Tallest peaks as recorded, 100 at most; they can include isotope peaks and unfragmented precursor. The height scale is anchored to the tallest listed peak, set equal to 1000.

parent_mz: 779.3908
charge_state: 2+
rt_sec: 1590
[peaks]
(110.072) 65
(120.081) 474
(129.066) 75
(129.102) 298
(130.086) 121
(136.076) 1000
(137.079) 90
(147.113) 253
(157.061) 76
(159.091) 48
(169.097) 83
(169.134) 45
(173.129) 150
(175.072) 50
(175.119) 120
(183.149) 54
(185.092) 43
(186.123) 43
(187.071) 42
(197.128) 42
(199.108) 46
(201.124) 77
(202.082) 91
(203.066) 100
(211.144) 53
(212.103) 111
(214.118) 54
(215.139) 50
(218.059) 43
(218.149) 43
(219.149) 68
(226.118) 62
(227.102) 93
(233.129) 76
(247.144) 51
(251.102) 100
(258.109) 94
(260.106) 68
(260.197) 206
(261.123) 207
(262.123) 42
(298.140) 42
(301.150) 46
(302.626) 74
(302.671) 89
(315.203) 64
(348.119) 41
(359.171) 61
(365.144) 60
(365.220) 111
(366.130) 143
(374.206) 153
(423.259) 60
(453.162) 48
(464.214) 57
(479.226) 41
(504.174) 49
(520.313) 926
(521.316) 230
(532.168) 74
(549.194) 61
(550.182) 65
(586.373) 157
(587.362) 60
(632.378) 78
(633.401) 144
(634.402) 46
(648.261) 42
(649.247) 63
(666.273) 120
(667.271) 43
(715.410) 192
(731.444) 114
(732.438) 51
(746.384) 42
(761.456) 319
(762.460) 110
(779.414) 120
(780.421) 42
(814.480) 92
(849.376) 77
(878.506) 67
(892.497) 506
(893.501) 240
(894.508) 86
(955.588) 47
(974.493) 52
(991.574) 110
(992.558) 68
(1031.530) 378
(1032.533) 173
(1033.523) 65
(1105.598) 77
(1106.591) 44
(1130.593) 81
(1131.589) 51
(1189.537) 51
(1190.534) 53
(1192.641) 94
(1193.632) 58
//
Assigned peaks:
* 147.113 = y1 +K
* 260.197 = y2 +L
* 423.259 = y3 +Y
* 520.313 = y4 +P
* 633.401 = y5 +L
* 761.456 = y7 +GA
* 892.497 = y8 +M
* 991.574 = y9 +V
* 1105.598 = y10 +N
* 1192.641 = y11 +S
* 203.066 = b2 +SD
* 366.130 = b3 +Y
* 453.162 = b4 +S
* 666.273 = b6 +NV
* 129.102 = y1-H2O
* 130.086 = y1-NH3
* 348.119 = b3-H2O
* 549.194 = b5-H2O
* 550.182 = b5-NH3
* 648.261 = b6-H2O
* 649.247 = b6-NH3
* 175.072 = a2
* 129.066 = internal GA
* 183.149 = internal LP-CO
* 186.123 = internal NV-CO
* 202.082 = internal SN
* 211.144 = internal LP
* 214.118 = internal NV
* 233.129 = internal PY-CO
* 251.102 = internal YS
* 260.106 = internal MGA
* 261.123 = internal PY
* 301.150 = internal SNV
* 365.144 = internal YSN
* 374.206 = internal LPY
* 464.214 = internal YSNV
* 136.076 = imm Y
* 137.079 = imm Y iso1
* 521.316 = y4 iso1
* 634.402 = y5 iso1
* 667.271 = b6 iso1
* 762.460 = y7 iso1
* 893.501 = y8 iso1
* 894.508 = y8 iso2
* 1106.591 = y10 iso1
Candidate: SDYSNVMGALPYLK (99%)
PTMs: none
Formula: C70H108N16O22S
Calculated mass: 1556.7545 Da
Matched intensity: 59%
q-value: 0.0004
Protein: 50S ribosomal protein L35 (LOC100839673, I1GKA2)
Residues whose order the peaks leave open: S1-D2, G8-A9

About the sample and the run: The sample analysed here came from Brachypodium distachyon. The digest was prepared with trypsin. Mass spectrometer: Q Exactive HF. Fragmentation method: HCD.